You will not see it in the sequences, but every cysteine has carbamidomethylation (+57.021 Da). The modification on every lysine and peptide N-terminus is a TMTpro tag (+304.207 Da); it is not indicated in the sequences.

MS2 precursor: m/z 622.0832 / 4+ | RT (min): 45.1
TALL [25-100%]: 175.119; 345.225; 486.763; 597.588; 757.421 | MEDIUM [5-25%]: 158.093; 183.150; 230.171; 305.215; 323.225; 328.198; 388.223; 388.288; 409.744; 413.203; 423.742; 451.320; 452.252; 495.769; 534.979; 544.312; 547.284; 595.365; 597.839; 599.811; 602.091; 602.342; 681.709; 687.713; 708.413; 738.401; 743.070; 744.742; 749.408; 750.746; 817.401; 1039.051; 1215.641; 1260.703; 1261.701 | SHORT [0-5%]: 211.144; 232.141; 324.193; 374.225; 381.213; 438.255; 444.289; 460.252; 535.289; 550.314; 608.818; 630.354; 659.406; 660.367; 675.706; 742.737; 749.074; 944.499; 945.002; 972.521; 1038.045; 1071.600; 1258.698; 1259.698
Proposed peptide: REGQAGS(+79.97)PEKPLSDLGR 99%
PTMs: phosphorylation on S7
Monoisotopic mass: 2484.2983 Da
Bond coverage: 13 of 16
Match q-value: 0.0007
Marked peaks:
| m/z | ion |
|---|---|
| 175.119 | y1+ |
| 232.141 | y2+ |
| 345.225 | y3+ |
| 460.252 | y4+ |
| 547.284 | y5+ |
| 660.367 | y6+ |
| 757.421 | y7+ |
| 595.365 | y8++ |
| 708.413 | y10++ |
| 324.193 | b3++ |
| 388.223 | b4++ |
| 423.742 | b5++ |
| 452.252 | b6++ |
| 158.093 | y1-NH3+ |
| 328.198 | y3-NH3+ |
| 630.354 | b3-NH3+ |
| 972.521 | b7-H3PO4+ |
| 486.763 | b7-H3PO4++ |
| 535.289 | b8-H3PO4++ |
| 599.811 | b9-H3PO4++ |
| 597.588 | p-H3PO4++++ |
| 183.150 | internal PL-CO |
| 211.144 | internal PL |
| 413.203 | internal PLSD |
| 659.406 | internal PEK |
| 305.215 | whole tag |
| 597.839 | p-H3PO4++++ M+1 |

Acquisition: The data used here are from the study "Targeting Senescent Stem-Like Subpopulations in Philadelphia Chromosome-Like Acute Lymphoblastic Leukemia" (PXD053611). The sample was prepared from Mus musculus. The study looks for mechanisms of therapeutic escape in CRLF2-rearranged Ph-like acute lymphoblastic leukemia patient-derived xenografts treated in vivo with the JAK inhibitor ruxolitinib. Leukemia cells harvested at five treatment timepoints from two xenograft models were combined in one TMT16 phosphoproteomics pool. The pool was fractionated, and each run is one fraction. Experimental condition: run type: fraction series; material: leukemia cells from xenograft; health: CRLF2-rearranged Ph-like B-cell acute lymphoblastic leukemia; treatment: ruxolitinib in vivo; extract: TiO2 phosphopeptide enrichment; mixed channels: ruxolitinib 0, 3, 7, 28, 56 days in two xenograft models; fraction: 5. The digest was prepared with trypsin. Tandem mass spectra were obtained on Q Exactive HF by means of HCD fragmentation.